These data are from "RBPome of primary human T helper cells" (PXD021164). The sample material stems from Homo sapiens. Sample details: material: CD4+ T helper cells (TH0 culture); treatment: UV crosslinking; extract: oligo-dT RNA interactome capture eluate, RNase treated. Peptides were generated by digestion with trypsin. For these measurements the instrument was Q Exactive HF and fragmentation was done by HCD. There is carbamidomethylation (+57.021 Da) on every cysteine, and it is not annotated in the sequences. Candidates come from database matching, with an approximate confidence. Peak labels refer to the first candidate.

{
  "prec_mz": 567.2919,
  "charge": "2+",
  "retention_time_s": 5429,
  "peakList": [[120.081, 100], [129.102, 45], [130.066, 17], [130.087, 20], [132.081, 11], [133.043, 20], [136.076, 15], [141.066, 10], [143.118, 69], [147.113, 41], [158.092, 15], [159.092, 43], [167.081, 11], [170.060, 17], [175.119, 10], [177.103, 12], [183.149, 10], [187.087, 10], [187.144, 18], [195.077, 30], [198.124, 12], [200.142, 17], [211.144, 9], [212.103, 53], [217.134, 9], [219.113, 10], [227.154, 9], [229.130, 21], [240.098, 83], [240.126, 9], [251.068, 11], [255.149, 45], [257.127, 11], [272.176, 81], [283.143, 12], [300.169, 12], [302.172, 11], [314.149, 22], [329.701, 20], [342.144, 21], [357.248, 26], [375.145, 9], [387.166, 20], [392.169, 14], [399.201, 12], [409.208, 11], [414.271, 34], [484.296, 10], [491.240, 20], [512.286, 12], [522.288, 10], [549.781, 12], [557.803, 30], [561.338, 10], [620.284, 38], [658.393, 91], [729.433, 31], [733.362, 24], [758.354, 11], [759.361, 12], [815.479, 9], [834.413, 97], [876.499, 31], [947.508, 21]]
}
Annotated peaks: none
Proposed peptide: no confident match
Observed mass: 1132.569 Da